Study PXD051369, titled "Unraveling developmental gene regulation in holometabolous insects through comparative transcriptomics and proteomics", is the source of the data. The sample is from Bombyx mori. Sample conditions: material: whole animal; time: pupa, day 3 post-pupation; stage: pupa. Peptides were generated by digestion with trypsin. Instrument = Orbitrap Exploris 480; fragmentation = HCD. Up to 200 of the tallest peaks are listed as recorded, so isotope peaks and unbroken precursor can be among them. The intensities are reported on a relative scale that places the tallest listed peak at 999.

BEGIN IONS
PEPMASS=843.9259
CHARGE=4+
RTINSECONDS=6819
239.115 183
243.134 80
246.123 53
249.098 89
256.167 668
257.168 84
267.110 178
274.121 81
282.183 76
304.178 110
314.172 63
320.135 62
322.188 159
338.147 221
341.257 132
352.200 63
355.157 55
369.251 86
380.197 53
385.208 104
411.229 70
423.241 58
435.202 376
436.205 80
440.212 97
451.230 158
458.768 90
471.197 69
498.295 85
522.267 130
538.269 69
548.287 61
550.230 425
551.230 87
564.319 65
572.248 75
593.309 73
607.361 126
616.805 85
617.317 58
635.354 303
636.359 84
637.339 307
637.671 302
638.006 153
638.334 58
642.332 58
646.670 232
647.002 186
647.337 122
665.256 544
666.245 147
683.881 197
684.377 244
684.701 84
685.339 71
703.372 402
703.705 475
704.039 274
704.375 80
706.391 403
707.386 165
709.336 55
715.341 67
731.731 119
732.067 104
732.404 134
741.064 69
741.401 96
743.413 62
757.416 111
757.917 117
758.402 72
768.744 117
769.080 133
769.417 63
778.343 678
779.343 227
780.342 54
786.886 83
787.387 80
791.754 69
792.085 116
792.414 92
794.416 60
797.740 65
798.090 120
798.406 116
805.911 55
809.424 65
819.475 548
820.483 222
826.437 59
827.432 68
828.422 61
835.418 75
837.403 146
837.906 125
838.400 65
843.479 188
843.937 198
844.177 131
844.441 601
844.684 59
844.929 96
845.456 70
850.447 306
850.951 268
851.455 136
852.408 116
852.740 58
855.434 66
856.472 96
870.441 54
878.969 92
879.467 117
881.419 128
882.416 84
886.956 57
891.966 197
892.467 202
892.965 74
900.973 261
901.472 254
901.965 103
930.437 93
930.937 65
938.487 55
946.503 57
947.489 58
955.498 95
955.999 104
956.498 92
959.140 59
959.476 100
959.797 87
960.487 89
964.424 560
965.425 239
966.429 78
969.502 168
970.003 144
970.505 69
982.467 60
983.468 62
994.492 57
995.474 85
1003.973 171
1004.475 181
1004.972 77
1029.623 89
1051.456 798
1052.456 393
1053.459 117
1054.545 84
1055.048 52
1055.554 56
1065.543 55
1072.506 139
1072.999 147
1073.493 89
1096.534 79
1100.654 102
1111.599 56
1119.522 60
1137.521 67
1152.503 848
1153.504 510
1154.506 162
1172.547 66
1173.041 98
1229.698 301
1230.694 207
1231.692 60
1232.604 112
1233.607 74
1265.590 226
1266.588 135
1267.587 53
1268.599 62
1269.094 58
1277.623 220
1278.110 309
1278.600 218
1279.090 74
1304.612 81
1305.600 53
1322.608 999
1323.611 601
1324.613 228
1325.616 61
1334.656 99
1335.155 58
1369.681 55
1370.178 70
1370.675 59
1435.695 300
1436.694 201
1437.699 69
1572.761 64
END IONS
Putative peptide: LAALEHALPLAEHFADTHLGLTSWLDDMER
ID confidence: high
Mods: none | Monoisotopic mass: 3371.6609 Da | Precursor mass error: +4.0 ppm | Residues whose order the peaks leave open: L1-A3, A15-D16, M28-R30
Peak annotations: y3 (435.202), y4 (550.230), y5 (665.256), y6 (778.343), y7 (964.424), y8 (1051.456), y9 (1152.503), y10 (1265.590), y11 (1322.608), y12 (1435.695), y13 (1572.761), y13(2+) (786.886), y14(2+) (837.403), y16(2+) (930.437), y17(2+) (1003.973), y18(2+) (1072.506), y18(3+) (715.341), y20(2+) (1172.547), y24(2+) (1369.681), y25(3+) (959.140), b3 (256.167), b4 (369.251), b5 (498.295), b6 (635.354), b7 (706.391), b8 (819.475), b9(2+) (458.768), b10 (1029.623), b11 (1100.654), b12 (1229.698), b13(2+) (683.881), b14(2+) (757.416), b16(2+) (850.447), b17(2+) (900.973), b18(2+) (969.502), b18(3+) (646.670), b20(2+) (1054.545), b20(3+) (703.372), b21(3+) (741.064), y4-17(2+) (267.110), y22-18(2+) (1268.599), b17-18(2+) (891.966), a4 (341.257), a6 (607.361), int TH (239.115), int LE (243.134), int SW-28 (246.123), int SW (274.121), int ALP (282.183), int ALE (314.172), int EHA-18 (320.135), int HAL (322.188), int EHA (338.147), int THL (352.200), int LEH (380.197), int AALE (385.208), int PLAE (411.229), int ALEH (451.230), int HFAD (471.197), int PLAEH (548.287), b3 13C (257.168), y3 13C (436.205), y4 13C (551.230), b6 13C (636.359), b18(3+) 13C (647.002), b18(3+) 13C2 (647.337), b13(2+) 13C (684.377), b20(3+) 13C (703.705), b20(3+) 13C2 (704.039), b20(3+) 13C3 (704.375), b21(3+) 13C (741.401), b14(2+) 13C (757.917), y6 13C (779.343), y6 13C2 (780.342), y13(2+) 13C (787.387), b8 13C (820.483), y14(2+) 13C (837.906), y14(2+) 13C2 (838.400), b16(2+) 13C (850.951), b16(2+) 13C2 (851.455), b17-18(2+) 13C (892.467), b17-18(2+) 13C2 (892.965), b17(2+) 13C (901.472), y16(2+) 13C (930.937), y25(3+) 13C (959.476), y7 13C (965.425), y7 13C2 (966.429), b18(2+) 13C (970.003), b18(2+) 13C2 (970.505), y17(2+) 13C (1004.475), y17(2+) 13C2 (1004.972), y8 13C (1052.456), y8 13C2 (1053.459), b20(2+) 13C (1055.048), b20(2+) 13C2 (1055.554), y18(2+) 13C (1072.999), y18(2+) 13C2 (1073.493), y9 13C (1153.504), y9 13C2 (1154.506), y20(2+) 13C (1173.041), b12 13C (1230.694), b12 13C2 (1231.692), y10 13C (1266.588), y10 13C2 (1267.587), y22-18(2+) 13C (1269.094), y11 13C (1323.611), y11 13C2 (1324.613), y11 13C3 (1325.616), y24(2+) 13C (1370.178), y24(2+) 13C2 (1370.675), y12 13C (1436.694), y12 13C2 (1437.699)